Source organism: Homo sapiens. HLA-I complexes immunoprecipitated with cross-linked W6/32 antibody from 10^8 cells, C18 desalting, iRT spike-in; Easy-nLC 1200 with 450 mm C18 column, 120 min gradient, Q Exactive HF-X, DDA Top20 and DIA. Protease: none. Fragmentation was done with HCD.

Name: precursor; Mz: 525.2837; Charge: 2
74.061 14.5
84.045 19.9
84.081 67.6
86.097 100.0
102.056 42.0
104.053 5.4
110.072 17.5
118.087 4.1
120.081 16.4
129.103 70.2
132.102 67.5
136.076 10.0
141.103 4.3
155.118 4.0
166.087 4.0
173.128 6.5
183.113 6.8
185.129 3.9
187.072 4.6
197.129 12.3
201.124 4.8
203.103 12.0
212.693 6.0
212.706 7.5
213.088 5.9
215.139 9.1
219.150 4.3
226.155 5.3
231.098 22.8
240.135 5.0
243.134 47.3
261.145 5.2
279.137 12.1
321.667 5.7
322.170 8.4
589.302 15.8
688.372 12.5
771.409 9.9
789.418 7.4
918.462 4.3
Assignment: KELSMVTEL
Probability correct: 0.99
Other contenders: n/a
PTMs: none; Formula: C45H80N10O16S; Theoretical neutral mass: 1048.5474 Da; Mass error: +5.1 ppm; Bond coverage: 4 of 8; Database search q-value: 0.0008; Observed mass: 1048.553 Da; Order not shown by the fragments: K1-M5
What each peak is:
| m/z | ion |
|---|---|
| 74.061 | immonium T |
| 84.045 | immonium E-H2O |
| 84.081 | immonium K-NH3 |
| 86.097 | immonium L/I |
| 102.056 | immonium E |
| 104.053 | immonium M |
| 132.102 | y1 |
| 173.128 | internal LS-CO |
| 183.113 | internal LS-H2O |
| 201.124 | internal LS |
| 203.103 | internal TE-CO |
| 213.088 | internal TE-H2O |
| 231.098 | internal TE |
| 240.135 | b2-H2O |
| 243.134 | y2-H2O |
| 261.145 | y2 |
| 589.302 | b5 |
| 688.372 | b6 |
| 771.409 | b7-H2O |
| 789.418 | b7 |
| 918.462 | b8 |